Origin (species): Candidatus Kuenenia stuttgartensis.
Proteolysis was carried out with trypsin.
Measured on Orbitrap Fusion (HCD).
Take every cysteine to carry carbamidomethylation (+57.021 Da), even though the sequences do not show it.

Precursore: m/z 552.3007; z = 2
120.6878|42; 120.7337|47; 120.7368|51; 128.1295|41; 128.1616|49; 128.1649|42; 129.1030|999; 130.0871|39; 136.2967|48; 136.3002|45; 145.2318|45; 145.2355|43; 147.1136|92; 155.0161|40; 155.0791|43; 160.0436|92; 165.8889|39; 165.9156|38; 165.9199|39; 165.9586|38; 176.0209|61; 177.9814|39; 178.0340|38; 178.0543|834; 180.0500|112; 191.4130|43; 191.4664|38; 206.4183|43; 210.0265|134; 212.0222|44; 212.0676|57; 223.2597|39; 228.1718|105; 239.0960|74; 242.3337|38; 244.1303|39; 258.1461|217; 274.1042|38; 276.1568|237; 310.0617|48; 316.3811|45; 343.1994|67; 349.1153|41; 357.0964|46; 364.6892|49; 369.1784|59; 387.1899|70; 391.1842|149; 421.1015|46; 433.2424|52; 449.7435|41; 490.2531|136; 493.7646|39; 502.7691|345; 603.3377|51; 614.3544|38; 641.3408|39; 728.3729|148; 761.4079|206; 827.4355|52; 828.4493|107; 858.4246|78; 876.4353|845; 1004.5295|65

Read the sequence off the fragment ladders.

The precursor is at m/z 552.3007, its charge is 2+, and its neutral mass is 1102.587 Da.

From a start of water plus a proton (19.018), the y ions read from the C-terminal end:
y1 147.1136: +128.0958 = K
y2 276.1568: +129.0432 = E
y3 391.1842: +115.0274 = D
y4 490.2531: +99.0689 = V
y5 603.3377: +113.0846 = L/I
y7 761.4079: +158.0702 = a gap that may be A + S, or G + T (this step gives no order)
y8 876.4353: +115.0274 = tentatively D
y9 1004.5295: +128.0942 = K
Taking the last y ion from MH+ leaves 99.06 = V

b fragments, read from the N-terminus, starting with one proton (1.007):
b2 228.1718: +227.1645 = a gap that may be K + V (this step gives no order)
b3 343.1994: +115.0276 = tentatively D
b? 614.3544: +271.1550 = a gap, not read here
b? 828.4493: +214.0949 = a gap that may be D + V (this step gives no order)
Subtract the last b ion from the whole peptide (MH+, less water): 257.13 = a gap that may be A + W, or E + K, or R + T (this step gives no order)

These steps get as far as VK[115.0276 Da][158.0702 Da]LVDEK, leaving the gaps open. Any L could be I.

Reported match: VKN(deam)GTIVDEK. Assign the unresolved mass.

115.0276: N(deam), 115.027 by calculation
158.0702: GT, 158.069 by calculation
Calculated mass 1102.587 Da; observed 1102.587 Da.

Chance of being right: 99%
Peak annotations:
129.1030 → y(1)-H2O
130.0871 → y(1)-NH3
147.1136 → y(1)
228.1718 → b(2)
244.1303 → int KN(deam)
258.1461 → y(2)-H2O
274.1042 → int N(deam)GT
276.1568 → y(2)
343.1994 → b(3)
387.1899 → int N(deam)GTI
391.1842 → y(3)
490.2531 → y(4)
493.7646 → y(9)-H2O^2
502.7691 → y(9)^2
603.3377 → y(5)
614.3544 → b(6)
761.4079 → y(7)
828.4493 → b(8)
858.4246 → y(8)-H2O
876.4353 → y(8)
1004.5295 → y(9)